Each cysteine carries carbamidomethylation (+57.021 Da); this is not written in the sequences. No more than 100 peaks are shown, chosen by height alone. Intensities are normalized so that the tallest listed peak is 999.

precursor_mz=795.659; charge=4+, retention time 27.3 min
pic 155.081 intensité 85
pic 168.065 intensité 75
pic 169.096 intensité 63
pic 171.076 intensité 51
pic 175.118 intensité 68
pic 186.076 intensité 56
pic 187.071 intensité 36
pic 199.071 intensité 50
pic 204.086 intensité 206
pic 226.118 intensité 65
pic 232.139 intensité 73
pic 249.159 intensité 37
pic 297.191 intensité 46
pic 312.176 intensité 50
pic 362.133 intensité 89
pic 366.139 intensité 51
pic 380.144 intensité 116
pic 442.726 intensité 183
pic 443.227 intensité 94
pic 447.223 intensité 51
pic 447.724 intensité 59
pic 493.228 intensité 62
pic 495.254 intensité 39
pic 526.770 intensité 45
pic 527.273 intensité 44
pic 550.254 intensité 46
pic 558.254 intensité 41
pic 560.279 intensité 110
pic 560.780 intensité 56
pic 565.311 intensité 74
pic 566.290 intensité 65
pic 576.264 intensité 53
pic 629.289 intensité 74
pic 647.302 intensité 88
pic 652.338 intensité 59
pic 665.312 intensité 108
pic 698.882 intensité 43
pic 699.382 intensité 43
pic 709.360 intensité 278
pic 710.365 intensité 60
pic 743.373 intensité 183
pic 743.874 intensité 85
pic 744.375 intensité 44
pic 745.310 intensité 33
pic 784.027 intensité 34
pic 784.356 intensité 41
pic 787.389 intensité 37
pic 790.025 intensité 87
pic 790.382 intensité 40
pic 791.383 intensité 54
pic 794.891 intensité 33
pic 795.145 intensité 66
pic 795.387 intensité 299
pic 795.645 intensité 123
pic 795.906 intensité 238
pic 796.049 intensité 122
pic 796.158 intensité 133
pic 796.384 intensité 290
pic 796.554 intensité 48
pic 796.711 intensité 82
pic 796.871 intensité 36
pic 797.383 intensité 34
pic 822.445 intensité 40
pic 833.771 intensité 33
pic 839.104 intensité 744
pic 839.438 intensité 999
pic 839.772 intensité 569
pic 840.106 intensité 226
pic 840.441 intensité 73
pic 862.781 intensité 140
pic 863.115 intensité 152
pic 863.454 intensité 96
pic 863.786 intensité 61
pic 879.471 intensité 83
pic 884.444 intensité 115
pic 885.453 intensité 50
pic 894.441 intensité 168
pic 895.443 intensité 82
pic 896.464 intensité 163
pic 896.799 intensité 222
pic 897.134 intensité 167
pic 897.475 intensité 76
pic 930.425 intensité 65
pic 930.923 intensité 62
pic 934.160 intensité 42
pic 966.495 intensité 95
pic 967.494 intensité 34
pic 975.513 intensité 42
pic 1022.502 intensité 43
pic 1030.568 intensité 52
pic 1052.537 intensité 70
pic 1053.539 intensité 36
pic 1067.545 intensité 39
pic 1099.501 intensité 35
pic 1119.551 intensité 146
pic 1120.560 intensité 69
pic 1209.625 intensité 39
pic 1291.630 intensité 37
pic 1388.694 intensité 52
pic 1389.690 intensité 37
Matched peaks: 155.081: int(PG) | 169.096: int(AP) | 175.118: y1 | 199.071: b2-H2O | 226.118: int(PGA) | 297.191: int(PAK) | 312.176: y2 | 362.133: b3-H2O | 380.144: b3 | 447.724: y8++ | 493.228: b4 | 495.254: int(PPGTAA) | 560.279: y11++ | 560.780: y11++ isotope | 576.264: b5-H2O | 647.302: b6-H2O | 665.312: b6 | 743.373: y15++ | 743.874: y15++ isotope | 744.375: y15++ 2nd isotope | 839.104: y27+++ | 839.438: y27+++ isotope | 839.772: y27+++ 2nd isotope | 840.106: y27+++ 3rd isotope | 862.781: y28+++ | 863.115: y28+++ isotope | 863.454: y28+++ 2nd isotope | 863.786: y28+++ 3rd isotope | 894.441: y8 | 895.443: y8 isotope | 896.464: b19++ | 934.160: y30+++ | 966.495: y20-H2O++ | 975.513: y20++ | 1022.502: y10 | 1119.551: y11 | 1120.560: y11 isotope | 1209.625: y26++ | 1291.630: y13 | 1388.694: y14 | 1389.690: y14 isotope
Peptide candidates: {"ESYITAPPGTAAAPAKPAPPATPGAPTSPAEHR": 0.99}
Molecular formula: C141H219N39O45
Calculated monoisotopic mass: 3178.6047 Da
Explained intensity: 53%
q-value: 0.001
Measured neutral mass: 3178.607 Da
Specificity: one end was not made by the enzyme
Order taken from the database: E1-Y3, P8-A13, P14-A18, A21-T22, G24-A25, P26-E31

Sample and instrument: Protease: trypsin. Dissociation method: HCD.